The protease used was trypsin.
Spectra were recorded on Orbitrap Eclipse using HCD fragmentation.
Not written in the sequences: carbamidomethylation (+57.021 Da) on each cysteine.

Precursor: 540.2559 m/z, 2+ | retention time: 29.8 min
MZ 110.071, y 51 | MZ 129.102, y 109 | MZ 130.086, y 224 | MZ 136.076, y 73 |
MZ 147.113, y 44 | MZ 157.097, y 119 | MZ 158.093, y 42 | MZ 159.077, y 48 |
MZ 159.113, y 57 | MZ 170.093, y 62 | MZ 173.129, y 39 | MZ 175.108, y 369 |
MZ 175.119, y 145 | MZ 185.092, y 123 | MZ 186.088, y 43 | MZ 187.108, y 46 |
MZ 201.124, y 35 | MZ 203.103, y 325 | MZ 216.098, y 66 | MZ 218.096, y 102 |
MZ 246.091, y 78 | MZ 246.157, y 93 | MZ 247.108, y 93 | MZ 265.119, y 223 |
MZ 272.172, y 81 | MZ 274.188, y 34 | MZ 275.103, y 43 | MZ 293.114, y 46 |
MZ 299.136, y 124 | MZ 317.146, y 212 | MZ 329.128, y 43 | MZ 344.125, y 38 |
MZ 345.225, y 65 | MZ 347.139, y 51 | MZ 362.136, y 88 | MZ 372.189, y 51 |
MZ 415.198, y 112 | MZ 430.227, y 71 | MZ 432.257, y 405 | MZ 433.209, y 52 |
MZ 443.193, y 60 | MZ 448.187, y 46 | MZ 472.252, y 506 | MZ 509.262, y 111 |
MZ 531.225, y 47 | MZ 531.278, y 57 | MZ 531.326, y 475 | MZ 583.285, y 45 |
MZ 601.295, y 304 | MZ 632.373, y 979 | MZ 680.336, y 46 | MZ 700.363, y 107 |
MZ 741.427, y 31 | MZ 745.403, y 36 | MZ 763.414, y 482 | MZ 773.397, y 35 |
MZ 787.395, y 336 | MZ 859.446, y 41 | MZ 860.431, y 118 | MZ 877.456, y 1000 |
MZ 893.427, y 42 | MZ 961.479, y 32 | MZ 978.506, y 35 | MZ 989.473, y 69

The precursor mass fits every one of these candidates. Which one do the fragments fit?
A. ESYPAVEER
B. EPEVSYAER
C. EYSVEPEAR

Option C. Matched b and y ions: 3 for A, 1 for B and 7 for C.

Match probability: 0.99
Ions assigned: 136.076 (immonium Y), 158.093 (y1-NH3), 175.119 (y1), 246.157 (y2), 265.119 (a2), 275.103 (b2-H2O), 293.114 (b2), 362.136 (b3-H2O), 472.252 (y4), 583.285 (y5-H2O), 601.295 (y5), 700.363 (y6), 787.395 (y7)
Probable second peptide in the scan: TTNMTVSAVR (2+, m/z 540.28): 203.103 (b2), 274.188 (y2), 317.146 (b3), 345.225 (y3), 432.257 (y4), 448.187 (b4), 531.326 (y5), 632.373 (y6), 763.414 (y7), 877.456 (y8), 978.506 (y9)